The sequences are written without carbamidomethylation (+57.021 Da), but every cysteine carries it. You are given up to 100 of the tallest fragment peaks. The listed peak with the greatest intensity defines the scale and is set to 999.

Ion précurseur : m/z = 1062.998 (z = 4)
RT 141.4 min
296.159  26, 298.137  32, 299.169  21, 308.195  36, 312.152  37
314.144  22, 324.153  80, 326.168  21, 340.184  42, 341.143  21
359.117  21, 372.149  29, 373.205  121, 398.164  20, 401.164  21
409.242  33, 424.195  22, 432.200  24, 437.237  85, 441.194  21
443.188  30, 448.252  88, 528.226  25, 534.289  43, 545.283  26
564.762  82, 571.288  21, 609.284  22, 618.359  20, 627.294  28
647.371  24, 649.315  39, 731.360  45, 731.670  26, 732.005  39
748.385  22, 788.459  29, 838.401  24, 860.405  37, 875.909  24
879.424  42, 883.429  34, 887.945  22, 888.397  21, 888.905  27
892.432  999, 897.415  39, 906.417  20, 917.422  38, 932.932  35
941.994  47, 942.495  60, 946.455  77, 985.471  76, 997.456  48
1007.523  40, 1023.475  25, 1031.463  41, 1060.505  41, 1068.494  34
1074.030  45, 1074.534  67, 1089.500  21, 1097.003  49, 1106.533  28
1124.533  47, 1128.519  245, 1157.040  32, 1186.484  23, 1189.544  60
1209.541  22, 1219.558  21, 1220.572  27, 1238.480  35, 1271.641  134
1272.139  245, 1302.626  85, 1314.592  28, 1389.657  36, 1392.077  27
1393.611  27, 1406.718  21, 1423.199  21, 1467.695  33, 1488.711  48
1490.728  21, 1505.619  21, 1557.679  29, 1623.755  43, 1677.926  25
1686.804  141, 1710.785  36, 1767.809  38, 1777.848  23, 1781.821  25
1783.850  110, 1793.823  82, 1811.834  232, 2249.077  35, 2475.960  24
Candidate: LGDDSFEQLRVESFSTPPELPDVMKPQDSGSTANEQAVQ - tentative, 60% or something unlisted - tentative, 40%
Measured neutral mass: 4247.963 Da
Marked peaks:
860.405,y8
401.164,b4
1389.657,b12
1623.755,b14
1710.785,b15
1811.834,b16
906.417,b16^2
1124.533,b20^2
299.169,y3-H2O
1793.823,b16-H2O
897.415,b16-H2O^2

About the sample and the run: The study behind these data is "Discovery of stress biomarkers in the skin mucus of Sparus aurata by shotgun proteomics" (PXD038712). The sample was prepared from Sparus aurata. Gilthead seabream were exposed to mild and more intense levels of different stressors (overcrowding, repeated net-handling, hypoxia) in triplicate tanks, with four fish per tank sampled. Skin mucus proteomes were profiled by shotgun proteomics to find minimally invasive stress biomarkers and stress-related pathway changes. Sample details: material: skin mucus; treatment: hypoxia. Proteins were cut into peptides with trypsin. Analysis was carried out on Q Exactive.